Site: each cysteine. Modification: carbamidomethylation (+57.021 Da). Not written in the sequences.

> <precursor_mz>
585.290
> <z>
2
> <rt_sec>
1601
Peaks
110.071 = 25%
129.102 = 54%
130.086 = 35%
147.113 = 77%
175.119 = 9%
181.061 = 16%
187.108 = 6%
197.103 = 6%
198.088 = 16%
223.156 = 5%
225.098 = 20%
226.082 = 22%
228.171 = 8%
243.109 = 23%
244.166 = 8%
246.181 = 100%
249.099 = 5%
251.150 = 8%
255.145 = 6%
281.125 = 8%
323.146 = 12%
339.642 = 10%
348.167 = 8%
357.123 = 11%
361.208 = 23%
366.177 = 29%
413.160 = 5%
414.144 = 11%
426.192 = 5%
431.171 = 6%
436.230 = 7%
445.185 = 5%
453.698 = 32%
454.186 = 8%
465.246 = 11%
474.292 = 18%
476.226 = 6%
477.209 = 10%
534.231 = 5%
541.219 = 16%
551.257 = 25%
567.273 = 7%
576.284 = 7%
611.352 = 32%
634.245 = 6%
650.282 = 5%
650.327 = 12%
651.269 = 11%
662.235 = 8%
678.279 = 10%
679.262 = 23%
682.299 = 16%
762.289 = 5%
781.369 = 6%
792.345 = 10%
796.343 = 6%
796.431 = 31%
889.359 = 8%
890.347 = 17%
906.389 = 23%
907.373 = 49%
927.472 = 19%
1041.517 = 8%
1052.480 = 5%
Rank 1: QNMGQHLDVK (confidence 0.99)
Modified residues: none | Elemental formula: C48H80N16O16S | Intensity explained: 75% | From protein: Plasma membrane calcium-transporting ATPase 4 (ATP2B4, P23634) | Residues: 1123-1132
Matched peaks: 110.07 is imm. H, 129.10 is y1-H2O+, 130.09 is y1-NH3+, 147.11 is y1+, 223.16 is HL-CO internal, 225.10 is b2-H2O+, 226.08 is b2-NH3+, 228.17 is y2-H2O+, 243.11 is b2+, 246.18 is y2+, 251.15 is HL internal, 323.15 is GQH internal, 339.64 is b6-H2O++, 357.12 is b3-NH3+, 361.21 is y3+, 366.18 is HLD internal, 413.16 is b4-H2O+, 414.14 is b4-NH3+, 431.17 is b4+, 436.23 is GQHL internal, 453.70 is b8-H2O++, 454.19 is b8-NH3++, 465.25 is HLDV internal, 474.29 is y4+, 541.22 is b5-H2O+, 576.28 is precursor-H2O++, 611.35 is y5+, 678.28 is b6-H2O+, 679.26 is b6-NH3+, 792.35 is b7-NH3+, 796.43 is y7+, 906.39 is b8-H2O+, 907.37 is b8-NH3+, 927.47 is y8+, 1041.52 is y9+

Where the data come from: Sample: Homo sapiens. Sample conditions: clinical group: histologically normal; time: adult; material: frontal cortex; extract: basic reversed-phase peptide fractionation; method: basic reversed-phase fractionation, LTQ Orbitrap Elite; fraction: 20. Digestion protease: trypsin. Tandem mass spectra were obtained by HCD.